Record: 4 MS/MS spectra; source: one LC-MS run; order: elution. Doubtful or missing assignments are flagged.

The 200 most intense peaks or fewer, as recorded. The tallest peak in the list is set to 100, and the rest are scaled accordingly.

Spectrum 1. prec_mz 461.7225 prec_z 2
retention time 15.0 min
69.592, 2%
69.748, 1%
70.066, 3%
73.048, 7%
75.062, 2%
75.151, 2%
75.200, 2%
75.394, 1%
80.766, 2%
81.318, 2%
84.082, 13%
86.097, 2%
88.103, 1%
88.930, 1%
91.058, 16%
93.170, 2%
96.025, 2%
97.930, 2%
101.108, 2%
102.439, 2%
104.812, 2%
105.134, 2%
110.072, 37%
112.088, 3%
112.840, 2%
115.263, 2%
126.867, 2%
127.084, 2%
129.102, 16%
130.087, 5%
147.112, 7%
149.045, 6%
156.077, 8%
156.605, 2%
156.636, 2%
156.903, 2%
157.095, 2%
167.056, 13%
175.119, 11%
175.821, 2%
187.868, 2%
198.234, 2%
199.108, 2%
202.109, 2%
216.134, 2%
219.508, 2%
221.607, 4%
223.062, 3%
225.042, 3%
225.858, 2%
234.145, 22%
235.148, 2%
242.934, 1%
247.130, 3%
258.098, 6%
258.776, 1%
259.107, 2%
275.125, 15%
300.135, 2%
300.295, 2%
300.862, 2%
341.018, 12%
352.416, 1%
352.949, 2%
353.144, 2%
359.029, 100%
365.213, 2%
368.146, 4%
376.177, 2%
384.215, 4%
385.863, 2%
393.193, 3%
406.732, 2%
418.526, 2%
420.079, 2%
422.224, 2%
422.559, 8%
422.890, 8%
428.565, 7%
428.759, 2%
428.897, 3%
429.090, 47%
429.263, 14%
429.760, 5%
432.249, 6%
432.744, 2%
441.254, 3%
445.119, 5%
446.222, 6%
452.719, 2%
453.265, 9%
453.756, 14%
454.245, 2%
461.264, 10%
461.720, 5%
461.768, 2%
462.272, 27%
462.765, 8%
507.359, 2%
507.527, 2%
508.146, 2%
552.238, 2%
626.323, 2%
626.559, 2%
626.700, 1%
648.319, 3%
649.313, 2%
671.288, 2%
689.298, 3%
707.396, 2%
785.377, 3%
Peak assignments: y1 +K (147.112) | y2 +S (234.145) | y4 +PD (446.222) | y6 +TT (648.319) | y7 +H (785.377) | y7++ (393.193) | b2 +HH (275.125) | b3 +T (376.177) | b6 +TPD (689.298) | y1-H2O (129.102) | y1-NH3 (130.087) | y2-H2O (216.134) | b6-H2O (671.288) | a2 (247.130) | precursor-H2O++ (452.719) | precursor++ (461.720) | imm. P (70.066) | imm. K-NH3 (84.082) | imm. K (101.108) | imm. H (110.072) | y2 M+1 (235.148)
Top candidate: HHTTPDSK (prob. 98%)

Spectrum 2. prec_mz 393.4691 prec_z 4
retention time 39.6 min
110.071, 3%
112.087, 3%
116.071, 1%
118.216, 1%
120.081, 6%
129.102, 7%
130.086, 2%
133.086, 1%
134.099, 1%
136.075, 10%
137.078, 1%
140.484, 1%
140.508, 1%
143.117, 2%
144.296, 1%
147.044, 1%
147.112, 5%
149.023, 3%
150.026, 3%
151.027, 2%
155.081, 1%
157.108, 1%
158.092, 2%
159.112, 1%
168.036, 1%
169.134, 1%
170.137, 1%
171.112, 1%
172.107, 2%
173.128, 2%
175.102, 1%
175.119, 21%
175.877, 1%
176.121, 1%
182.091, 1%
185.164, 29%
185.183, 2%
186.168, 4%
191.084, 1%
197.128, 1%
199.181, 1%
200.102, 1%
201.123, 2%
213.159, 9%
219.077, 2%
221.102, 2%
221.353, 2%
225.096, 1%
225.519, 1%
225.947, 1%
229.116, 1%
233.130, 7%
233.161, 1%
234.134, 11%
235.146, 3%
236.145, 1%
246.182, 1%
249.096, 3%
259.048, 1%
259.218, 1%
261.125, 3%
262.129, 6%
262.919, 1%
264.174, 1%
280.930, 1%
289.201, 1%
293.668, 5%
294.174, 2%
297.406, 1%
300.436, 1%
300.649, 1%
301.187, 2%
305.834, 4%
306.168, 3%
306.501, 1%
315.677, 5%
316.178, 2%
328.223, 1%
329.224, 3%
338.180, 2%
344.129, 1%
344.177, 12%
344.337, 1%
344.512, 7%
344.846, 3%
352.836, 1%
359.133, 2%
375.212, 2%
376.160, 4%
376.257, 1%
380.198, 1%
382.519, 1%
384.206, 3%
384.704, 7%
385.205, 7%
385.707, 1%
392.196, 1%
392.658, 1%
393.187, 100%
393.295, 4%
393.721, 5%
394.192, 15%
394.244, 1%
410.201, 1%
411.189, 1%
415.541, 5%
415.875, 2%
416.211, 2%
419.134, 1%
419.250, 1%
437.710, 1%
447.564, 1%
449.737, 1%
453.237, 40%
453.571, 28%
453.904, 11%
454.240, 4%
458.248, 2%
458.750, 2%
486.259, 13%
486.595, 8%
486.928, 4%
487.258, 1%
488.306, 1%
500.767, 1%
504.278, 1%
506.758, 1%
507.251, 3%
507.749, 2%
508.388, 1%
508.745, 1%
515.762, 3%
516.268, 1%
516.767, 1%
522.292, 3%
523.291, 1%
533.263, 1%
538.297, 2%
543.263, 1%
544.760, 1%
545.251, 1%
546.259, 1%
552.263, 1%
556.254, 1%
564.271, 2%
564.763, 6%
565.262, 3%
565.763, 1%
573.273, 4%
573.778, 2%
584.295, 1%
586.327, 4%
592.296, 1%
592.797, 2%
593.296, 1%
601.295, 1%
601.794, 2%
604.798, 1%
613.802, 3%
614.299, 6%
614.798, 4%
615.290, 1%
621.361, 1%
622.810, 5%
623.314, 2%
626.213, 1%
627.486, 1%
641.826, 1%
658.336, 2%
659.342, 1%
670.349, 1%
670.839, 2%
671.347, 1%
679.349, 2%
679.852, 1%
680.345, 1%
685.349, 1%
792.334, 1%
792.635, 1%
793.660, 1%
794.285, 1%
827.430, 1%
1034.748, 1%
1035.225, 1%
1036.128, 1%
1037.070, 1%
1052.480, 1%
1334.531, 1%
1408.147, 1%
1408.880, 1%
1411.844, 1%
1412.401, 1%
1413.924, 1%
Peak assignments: y1 +R (175.119) | y4++ +PVR (264.174) | y5++ +C (315.677) | y6++ +E (380.198) | y7++ +R (458.248) | y7+++ (305.834) | y8++ +D (515.762) | y8+++ (344.177) | y9++ +D (573.273) | y9+++ (382.519) | y10++ +V (622.810) | y10+++ (415.541) | y11++ +L (679.349) | y11+++ (453.237) | y12+++ +V (486.259) | b2 +IV (213.159) | y1-H2O (157.108) | y1-NH3 (158.092) | y7-NH3++ (449.737) | y8-H2O++ (506.758) | y8-NH3++ (507.251) | y9-H2O++ (564.271) | y9-NH3++ (564.763) | y10-H2O++ (613.802) | y10-NH3++ (614.299) | y11-H2O++ (670.349) | y11-NH3++ (670.839) | a2 (185.164) | int PV-CO (169.134) | int PV (197.128) | imm. R-NH3 (112.087) | y1 M+1 (176.121) | a2 M+1 (186.168) | y7+++ M+1 (306.168) | y7+++ M+2 (306.501) | y5++ M+1 (316.178) | y8+++ M+1 (344.512) | y8+++ M+2 (344.846) | y10+++ M+1 (415.875) | y10+++ M+2 (416.211) | y11+++ M+1 (453.571) | y11+++ M+2 (453.904) | y11+++ M+3 (454.240) | y7++ M+1 (458.750) | y12+++ M+1 (486.595) | y12+++ M+2 (486.928) | y12+++ M+3 (487.258) | y8-NH3++ M+1 (507.749) | y8++ M+1 (516.268) | y8++ M+2 (516.767) | y9-NH3++ M+1 (565.262) | y9-NH3++ M+2 (565.763) | y9++ M+1 (573.778) | y10-NH3++ M+1 (614.798) | y10++ M+1 (623.314) | y11++ M+1 (679.852)
Top candidate: IVLVDDRECPVRR isolated at M+1 (prob. 99%)

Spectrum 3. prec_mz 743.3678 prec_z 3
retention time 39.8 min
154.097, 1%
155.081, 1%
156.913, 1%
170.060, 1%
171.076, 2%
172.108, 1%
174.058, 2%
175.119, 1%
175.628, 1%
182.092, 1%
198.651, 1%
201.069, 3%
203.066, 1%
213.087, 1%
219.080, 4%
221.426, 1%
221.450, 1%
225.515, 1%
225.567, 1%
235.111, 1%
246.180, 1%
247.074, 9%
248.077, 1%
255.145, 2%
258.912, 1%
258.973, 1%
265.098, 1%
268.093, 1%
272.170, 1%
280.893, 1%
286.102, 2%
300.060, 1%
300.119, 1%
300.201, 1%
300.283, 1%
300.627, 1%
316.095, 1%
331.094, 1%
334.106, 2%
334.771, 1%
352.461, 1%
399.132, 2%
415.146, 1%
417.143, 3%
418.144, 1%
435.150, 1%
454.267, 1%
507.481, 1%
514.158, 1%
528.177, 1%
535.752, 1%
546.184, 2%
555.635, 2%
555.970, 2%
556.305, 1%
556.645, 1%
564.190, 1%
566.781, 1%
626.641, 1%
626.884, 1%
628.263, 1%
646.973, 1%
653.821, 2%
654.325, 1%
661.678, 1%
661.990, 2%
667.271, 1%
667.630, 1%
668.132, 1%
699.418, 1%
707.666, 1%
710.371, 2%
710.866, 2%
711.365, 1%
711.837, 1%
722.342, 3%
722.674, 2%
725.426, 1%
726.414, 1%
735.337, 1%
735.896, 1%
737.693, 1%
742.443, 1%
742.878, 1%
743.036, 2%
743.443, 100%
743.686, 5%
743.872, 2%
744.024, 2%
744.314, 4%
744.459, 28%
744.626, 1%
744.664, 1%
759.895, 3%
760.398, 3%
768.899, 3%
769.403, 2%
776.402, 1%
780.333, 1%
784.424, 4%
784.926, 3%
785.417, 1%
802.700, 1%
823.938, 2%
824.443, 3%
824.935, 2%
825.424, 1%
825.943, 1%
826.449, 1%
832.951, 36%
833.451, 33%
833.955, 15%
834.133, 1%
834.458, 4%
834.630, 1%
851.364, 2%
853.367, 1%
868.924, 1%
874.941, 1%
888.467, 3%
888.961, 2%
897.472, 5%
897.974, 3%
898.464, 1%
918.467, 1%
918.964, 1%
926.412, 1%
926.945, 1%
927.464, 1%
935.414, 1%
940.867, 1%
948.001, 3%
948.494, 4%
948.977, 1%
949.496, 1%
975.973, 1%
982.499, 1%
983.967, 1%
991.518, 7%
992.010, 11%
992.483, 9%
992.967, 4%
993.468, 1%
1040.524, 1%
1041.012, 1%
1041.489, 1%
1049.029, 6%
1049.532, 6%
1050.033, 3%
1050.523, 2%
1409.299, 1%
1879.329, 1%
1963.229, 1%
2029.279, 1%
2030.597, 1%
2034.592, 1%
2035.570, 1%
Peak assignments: y2 +VK (246.180) | y11++ (735.896) | y12++ +P (784.424) | y13++ +P (832.951) | y14++ +E (897.472) | y15++ +T (948.001) | y16++ +S (991.518) | y17++ +D (1049.029) | b2 +MD (247.074) | b3 +S (334.106) | b4 +T (435.150) | b5 +E (564.190) | b15++ (935.414) | b17++ +IV (1041.489) | y13-H2O++ (823.938) | y13-NH3++ (824.443) | y14-H2O++ (888.467) | y16-H2O++ (982.499) | y17-NH3++ (1040.524) | b3-H2O (316.095) | b4-H2O (417.143) | b5-H2O (546.184) | b15-H2O++ (926.412) | a2 (219.080) | precursor-NH3+++ (737.693) | int DS (203.066) | b2 M+1 (248.077) | b4-H2O M+1 (418.144) | y12++ M+1 (784.926) | y13++ M+1 (833.451) | y13++ M+2 (833.955) | y13++ M+3 (834.458) | y14-H2O++ M+1 (888.961) | y14++ M+1 (897.974) | y17++ M+1 (1049.532) | y17++ M+2 (1050.033)
Top candidate: MDSTEPPYSQKR(me2)YEEIVK (prob. 45%); MDSTEPPYSQK(me2)RYEEIVK (prob. 35%); none of these (prob. 20%)
Too few site-determining ions to place the modification firmly.

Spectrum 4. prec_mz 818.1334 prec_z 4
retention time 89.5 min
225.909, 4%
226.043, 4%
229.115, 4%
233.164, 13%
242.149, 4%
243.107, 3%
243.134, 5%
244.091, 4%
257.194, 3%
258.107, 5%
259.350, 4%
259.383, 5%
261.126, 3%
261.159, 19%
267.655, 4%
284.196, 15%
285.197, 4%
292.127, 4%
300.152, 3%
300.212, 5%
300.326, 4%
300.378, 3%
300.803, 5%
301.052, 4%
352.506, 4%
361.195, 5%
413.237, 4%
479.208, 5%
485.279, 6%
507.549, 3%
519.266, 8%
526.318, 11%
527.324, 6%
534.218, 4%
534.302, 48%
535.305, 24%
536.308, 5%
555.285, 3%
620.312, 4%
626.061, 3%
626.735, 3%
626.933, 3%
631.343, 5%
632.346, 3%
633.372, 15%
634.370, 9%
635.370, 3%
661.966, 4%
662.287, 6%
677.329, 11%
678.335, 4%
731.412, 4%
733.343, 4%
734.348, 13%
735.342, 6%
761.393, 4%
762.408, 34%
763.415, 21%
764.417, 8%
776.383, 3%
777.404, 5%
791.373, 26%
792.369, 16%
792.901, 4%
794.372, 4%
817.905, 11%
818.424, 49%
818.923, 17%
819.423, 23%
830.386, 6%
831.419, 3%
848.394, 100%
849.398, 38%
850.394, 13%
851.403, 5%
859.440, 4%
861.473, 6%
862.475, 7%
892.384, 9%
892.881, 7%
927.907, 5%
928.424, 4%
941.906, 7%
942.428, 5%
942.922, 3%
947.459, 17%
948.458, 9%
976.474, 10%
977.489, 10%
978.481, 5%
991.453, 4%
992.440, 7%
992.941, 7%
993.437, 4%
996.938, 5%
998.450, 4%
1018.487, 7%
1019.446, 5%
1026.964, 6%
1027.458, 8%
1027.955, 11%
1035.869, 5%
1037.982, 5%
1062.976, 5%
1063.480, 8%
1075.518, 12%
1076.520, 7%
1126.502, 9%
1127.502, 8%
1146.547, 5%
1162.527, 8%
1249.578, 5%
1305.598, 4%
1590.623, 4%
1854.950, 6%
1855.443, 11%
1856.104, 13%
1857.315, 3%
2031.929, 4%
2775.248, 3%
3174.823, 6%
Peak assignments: y2 +WR (361.195) | y4 +SA (519.266) | y5 +T (620.312) | y6 +G (677.329) | y7 +G (734.348) | y8 +G (791.373) | y9 +G (848.394) | y10 +V (947.459) | y11 +A (1018.487) | y12 +G (1075.518) | y13 +A (1146.547) | y21++ (941.906) | y22++ +L (998.450) | y23++ +G (1026.964) | b2 +FL (261.159) | b5 +LQE (631.343) | b7 +VE (859.440) | y9-H2O (830.386) | b4-NH3 (485.279) | a2 (233.164) | int EGL (300.152) | b5 M+1 (632.346) | y6 M+1 (678.335) | y9 M+1 (849.398) | y9 M+2 (850.394) | y9 M+3 (851.403) | y10 M+1 (948.458) | y23++ M+1 (1027.458) | y23++ M+2 (1027.955) | y12 M+1 (1076.520)
Top candidate: FLLQEVETQEGLGDAEAEAAAGAVGGGGTSAWR with a sodium ion in place of a proton (+21.982 Da); the site is not settled (prob. 90%)

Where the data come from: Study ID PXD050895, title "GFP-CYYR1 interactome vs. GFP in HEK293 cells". Origin (species): Homo sapiens. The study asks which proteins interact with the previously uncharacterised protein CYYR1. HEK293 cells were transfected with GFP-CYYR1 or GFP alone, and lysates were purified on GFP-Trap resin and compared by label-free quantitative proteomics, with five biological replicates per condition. Sample conditions: strain: HEK293; material: cell lysate; extract: GFP-Trap affinity pull-down. Proteolysis was carried out with trypsin. Setup: Q Exactive HF-X, HCD.